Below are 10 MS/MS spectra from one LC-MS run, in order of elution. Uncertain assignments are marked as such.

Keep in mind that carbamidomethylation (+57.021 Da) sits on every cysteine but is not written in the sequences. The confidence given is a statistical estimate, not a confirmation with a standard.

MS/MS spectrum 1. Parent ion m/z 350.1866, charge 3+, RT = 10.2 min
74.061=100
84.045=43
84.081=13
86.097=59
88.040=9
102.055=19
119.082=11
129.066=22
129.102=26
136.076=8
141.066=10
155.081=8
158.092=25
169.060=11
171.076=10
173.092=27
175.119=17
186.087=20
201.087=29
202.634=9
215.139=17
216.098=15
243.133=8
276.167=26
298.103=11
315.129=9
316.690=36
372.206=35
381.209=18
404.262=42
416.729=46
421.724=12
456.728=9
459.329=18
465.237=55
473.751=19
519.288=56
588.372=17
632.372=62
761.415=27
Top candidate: TNAELDKTR with an M+1 precursor (prob. 99%)
Modifications: none | Bond coverage: 8 of 8 | Precursor neutral mass: 1047.538 Da (M+1 peak)
Fragment matches: 175.119 y1, 276.167 y2, 404.262 y3, 202.634 y3++, 519.288 y4, 632.372 y5, 316.690 y5++, 761.415 y6, 381.209 y6++, 416.729 y7++, 473.751 y8++, 216.098 b2, 158.092 y1-NH3, 372.206 y6-H2O++, 465.237 y8-NH3++, 74.061 a1, 173.092 internal-AE-CO, 186.087 internal-NA, 201.087 internal-AE, 215.139 internal-EL-CO, 243.133 internal-EL, 315.129 internal-NAE, 84.045 imm. E-H2O, 84.081 imm. K-NH3, 86.097 imm. L/I, 88.040 imm. D, 102.055 imm. E

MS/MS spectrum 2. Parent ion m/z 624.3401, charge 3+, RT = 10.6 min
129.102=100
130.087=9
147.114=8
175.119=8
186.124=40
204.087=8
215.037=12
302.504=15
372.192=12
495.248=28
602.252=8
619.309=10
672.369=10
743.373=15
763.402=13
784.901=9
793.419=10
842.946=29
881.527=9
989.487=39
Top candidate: GKVQDKPKPESLSQSNK with an M+1 precursor (prob. 90%)
Modifications: none | Bond coverage: 5 of 16 | Precursor neutral mass: 1869.998 Da (M+1 peak)
Fragment matches: 147.114 y1, 763.402 y7, 989.487 y9, 495.248 y9++, 793.419 y14++, 842.946 y15++, 186.124 b2, 881.527 b8, 129.102 y1-H2O, 130.087 y1-NH3, 784.901 y14-NH3++

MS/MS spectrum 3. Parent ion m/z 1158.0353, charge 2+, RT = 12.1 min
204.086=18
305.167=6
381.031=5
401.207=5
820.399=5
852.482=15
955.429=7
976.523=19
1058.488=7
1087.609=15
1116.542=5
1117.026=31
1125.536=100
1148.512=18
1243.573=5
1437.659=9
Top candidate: SATGENDRVQGQGHGNQINGM[+15.9949]K with an M+1 precursor (prob. 60%)
Precursor neutral mass: 2314.056 Da (M+1 peak)
Fragment matches: 820.399 y7, 1058.488 b10, 1243.573 b12, 1437.659 b14, 1125.536 precursor-CH4SO++, 1148.512 precursor-H2O++

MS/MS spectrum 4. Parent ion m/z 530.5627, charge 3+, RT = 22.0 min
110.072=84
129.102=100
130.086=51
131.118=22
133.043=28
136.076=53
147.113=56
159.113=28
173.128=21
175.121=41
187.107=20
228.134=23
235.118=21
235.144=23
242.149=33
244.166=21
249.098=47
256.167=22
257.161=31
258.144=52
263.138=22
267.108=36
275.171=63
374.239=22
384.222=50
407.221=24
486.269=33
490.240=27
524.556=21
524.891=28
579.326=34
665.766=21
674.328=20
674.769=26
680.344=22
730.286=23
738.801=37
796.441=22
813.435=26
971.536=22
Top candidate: IQEKEEEFENTR, carrying a calcium ion in place of two protons (+37.947 Da) at an undetermined site (prob. 25%)
Precursor neutral mass: 1588.666 Da
Fragment matches: 175.121 y1, 674.769 y10++, 738.801 y11++, 242.149 b2, 665.766 y10-H2O++, 730.286 y11-NH3++, 524.556 precursor-H2O+++, 524.891 precursor-NH3+++

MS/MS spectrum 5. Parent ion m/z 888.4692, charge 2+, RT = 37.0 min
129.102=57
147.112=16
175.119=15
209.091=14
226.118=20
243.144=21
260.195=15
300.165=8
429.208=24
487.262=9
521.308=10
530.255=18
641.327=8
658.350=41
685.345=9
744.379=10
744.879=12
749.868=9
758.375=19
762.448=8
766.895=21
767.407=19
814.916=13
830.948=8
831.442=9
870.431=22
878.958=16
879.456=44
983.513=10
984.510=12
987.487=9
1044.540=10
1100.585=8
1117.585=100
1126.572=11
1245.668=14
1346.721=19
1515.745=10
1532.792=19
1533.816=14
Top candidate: NKGETKPEEIQNFIK with an M+1 precursor (prob. 99%)
Modifications: none | Bond coverage: 11 of 14 | Precursor neutral mass: 1774.924 Da (M+1 peak)
Fragment matches: 147.112 y1, 260.195 y2, 521.308 y4, 762.448 y6, 1117.585 y9, 1245.668 y10, 1346.721 y11, 1532.792 y13, 766.895 y13++, 830.948 y14++, 243.144 b2, 300.165 b3, 429.208 b4, 530.255 b5, 658.350 b6, 1126.572 b10, 1515.745 b13, 758.375 b13++, 814.916 b14++, 129.102 y1-H2O, 226.118 b2-NH3, 641.327 b6-NH3, 749.868 b13-NH3++, 878.958 precursor-H2O++, 879.456 precursor-NH3++, 831.442 y14++ M+1

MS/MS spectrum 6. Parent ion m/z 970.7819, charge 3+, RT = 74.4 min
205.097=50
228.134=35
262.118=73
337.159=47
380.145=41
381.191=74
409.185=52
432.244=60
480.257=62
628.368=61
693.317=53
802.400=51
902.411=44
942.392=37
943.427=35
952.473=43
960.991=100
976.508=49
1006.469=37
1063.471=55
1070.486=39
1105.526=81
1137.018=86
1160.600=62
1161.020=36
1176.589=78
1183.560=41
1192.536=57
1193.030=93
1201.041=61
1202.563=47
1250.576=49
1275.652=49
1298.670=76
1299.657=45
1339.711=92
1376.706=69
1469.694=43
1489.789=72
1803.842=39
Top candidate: GFGFVQFDDEQAAQNAIKNENGSM[+15.9949]FK with an M+2 precursor (prob. 90%)
Modifications: oxidation on M24 | Bond coverage: 10 of 25 | Precursor neutral mass: 2909.324 Da (M+2 peak)
Fragment matches: 942.392 y8, 1070.486 y9, 1183.560 y10, 1063.471 y19++, 1137.018 y20++, 1201.041 y21++, 1250.576 y22++, 205.097 b2, 262.118 b3, 409.185 b4, 1105.526 b20++, 1192.536 y21-NH3++, 381.191 a4, 1193.030 y21-NH3++ M+1

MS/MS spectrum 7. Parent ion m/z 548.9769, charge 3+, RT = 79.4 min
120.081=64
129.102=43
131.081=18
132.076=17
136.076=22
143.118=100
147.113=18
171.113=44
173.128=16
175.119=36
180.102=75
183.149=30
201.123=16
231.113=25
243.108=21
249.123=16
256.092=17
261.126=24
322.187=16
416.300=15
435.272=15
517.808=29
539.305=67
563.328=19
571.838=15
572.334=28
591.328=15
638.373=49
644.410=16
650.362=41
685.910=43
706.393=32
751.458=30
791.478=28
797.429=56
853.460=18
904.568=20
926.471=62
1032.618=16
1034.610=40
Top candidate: LM[+15.9949]FTVPSVLVGLHGR with an M+3 precursor (prob. 90%)
Modifications: oxidation on M2 | Bond coverage: 6 of 14 | Precursor neutral mass: 1643.909 Da (M+3 peak)
Fragment matches: 175.119 y1, 539.305 y5, 638.373 y6, 751.458 y7, 1034.610 y10, 517.808 y10++, 261.126 b2, 120.081 imm. F
Further peaks fit a co-eluting peptide: ASDPIQQLFLDKIR, 3+, precursor 548.64. Ions: 416.300 y3, 644.410 y5, 791.478 y6, 1032.618 y8

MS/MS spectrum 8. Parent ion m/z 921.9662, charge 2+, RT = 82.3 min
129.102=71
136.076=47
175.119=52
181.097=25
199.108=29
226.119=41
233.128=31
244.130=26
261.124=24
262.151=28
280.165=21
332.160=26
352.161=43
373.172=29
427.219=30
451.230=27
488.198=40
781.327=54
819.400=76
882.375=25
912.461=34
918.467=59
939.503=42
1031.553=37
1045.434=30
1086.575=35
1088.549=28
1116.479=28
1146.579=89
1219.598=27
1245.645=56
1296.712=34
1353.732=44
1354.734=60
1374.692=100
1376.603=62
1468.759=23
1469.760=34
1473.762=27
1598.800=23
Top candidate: DKEDGPLFNFYQVIR with an M+2 precursor (prob. 99%)
Modifications: none | Bond coverage: 7 of 14 | Precursor neutral mass: 1841.918 Da (M+2 peak)
Fragment matches: 175.119 y1, 939.503 y7, 1086.575 y8, 1296.712 y10, 1353.732 y11, 1468.759 y12, 244.130 b2, 373.172 b3, 488.198 b4, 226.119 b2-H2O, 136.076 imm. Y, 1354.734 y11 M+1, 1469.760 y12 M+1

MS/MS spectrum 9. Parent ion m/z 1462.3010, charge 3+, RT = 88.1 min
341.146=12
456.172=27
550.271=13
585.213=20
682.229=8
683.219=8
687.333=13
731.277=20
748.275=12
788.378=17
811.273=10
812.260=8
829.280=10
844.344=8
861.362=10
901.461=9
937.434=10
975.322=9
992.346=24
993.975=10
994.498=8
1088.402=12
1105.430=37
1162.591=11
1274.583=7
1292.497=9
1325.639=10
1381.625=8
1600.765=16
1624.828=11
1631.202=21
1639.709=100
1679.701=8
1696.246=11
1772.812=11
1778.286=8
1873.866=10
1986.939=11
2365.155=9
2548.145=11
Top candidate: EDPENDEYLPGCAMVDSCSNILTGDQFYNFLTHNFNR with an M+2 precursor (prob. 90%)
Modifications: only the fixed ones | Bond coverage: 15 of 36 | Precursor neutral mass: 4383.881 Da (M+2 peak)
Fragment matches: 550.271 y4, 687.333 y5, 788.378 y6, 901.461 y7, 1325.639 y10, 1600.765 y12, 1772.812 y14, 1873.866 y15, 937.434 y15++, 1986.939 y16, 993.975 y16++, 2548.145 y21, 1274.583 y21++, 1381.625 y23++, 1639.709 y28++, 1696.246 y29++, 585.213 b5, 829.280 b7, 992.346 b8, 1105.430 b9, 1631.202 y28-NH3++, 682.229 b6-H2O, 683.219 b6-NH3, 811.273 b7-H2O, 812.260 b7-NH3, 975.322 b8-NH3, 1088.402 b9-NH3, 341.146 internal-PEN, 456.172 internal-DPEN, 748.275 internal-PENDEY

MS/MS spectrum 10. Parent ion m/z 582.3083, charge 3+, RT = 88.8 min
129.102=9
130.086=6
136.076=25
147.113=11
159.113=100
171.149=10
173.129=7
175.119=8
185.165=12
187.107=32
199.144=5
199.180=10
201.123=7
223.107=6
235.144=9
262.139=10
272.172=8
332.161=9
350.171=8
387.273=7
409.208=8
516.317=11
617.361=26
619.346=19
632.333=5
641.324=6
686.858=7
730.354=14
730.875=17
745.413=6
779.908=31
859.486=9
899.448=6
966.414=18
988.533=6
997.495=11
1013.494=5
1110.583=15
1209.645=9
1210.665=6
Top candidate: SVVSYVIDQLPLFDK, carrying a sodium ion in place of a proton (+21.982 Da) at an undetermined site (prob. 90%)
Precursor neutral mass: 1743.903 Da
Fragment matches: 147.113 y1, 262.139 y2, 409.208 y3, 619.346 y5, 997.495 y8, 1110.583 y9, 1209.645 y10, 686.858 y11++, 779.908 y13++, 187.107 b2, 1013.494 b9, 129.102 y1-H2O, 130.086 y1-NH3, 159.113 a2, 171.149 internal-VV-CO, 199.144 internal-VV, 332.161 internal-VSY-H2O, 350.171 internal-VSY, 136.076 imm. Y

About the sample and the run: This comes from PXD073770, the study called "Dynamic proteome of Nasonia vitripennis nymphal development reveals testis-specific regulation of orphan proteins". Origin (species): Nasonia vitripennis. The protease used was trypsin. Note that the instrument was Q Exactive HF.